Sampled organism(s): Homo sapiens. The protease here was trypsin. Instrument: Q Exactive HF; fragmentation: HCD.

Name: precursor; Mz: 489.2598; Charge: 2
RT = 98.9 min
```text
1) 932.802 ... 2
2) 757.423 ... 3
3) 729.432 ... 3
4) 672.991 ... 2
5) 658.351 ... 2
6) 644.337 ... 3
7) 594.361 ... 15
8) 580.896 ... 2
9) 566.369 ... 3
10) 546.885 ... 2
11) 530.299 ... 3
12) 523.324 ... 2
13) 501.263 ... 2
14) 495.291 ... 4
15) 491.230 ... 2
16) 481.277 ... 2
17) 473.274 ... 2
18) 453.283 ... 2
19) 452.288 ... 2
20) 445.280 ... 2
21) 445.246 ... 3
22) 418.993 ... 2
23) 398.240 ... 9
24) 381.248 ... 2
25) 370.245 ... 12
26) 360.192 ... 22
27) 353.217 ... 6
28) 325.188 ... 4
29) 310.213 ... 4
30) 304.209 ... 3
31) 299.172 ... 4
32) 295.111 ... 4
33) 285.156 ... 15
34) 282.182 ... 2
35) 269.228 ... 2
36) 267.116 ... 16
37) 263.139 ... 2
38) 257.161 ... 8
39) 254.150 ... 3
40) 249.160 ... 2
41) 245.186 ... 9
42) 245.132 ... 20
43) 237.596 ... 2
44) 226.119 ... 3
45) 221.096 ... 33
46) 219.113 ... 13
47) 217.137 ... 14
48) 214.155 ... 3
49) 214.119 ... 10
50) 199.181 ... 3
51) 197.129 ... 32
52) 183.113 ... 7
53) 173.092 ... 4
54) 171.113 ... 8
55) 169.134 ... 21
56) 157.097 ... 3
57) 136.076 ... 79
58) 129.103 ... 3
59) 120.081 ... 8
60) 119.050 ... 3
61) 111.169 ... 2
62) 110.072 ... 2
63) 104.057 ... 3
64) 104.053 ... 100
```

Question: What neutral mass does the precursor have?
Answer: The neutral mass is 976.505 Da, from (m/z − 1.00728) × 2.

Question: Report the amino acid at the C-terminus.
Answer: A, alanine.

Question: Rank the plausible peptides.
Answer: IGVGAPVYMA (confidence 98%)

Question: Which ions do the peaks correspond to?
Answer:
- M immonium, 104.053
- internal GV-CO, 129.103
- Y immonium, 136.076
- internal GV, 157.097
- internal PV-CO, 169.134
- b2, 171.113
- internal PV, 197.129
- internal GVG, 214.119
- y2, 221.096
- internal GAP, 226.119
- internal VY, 263.139
- internal YM-CO, 267.116
- internal GVGA, 285.156
- internal YM, 295.111
- internal VGAP, 325.188
- internal PVY, 360.192
- a5, 370.245
- b5, 398.240
- internal PVYM, 491.230
- b6, 495.291
- a7, 566.369
- b7, 594.361
- a8, 729.432
- b8, 757.423

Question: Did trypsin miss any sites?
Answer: There are none.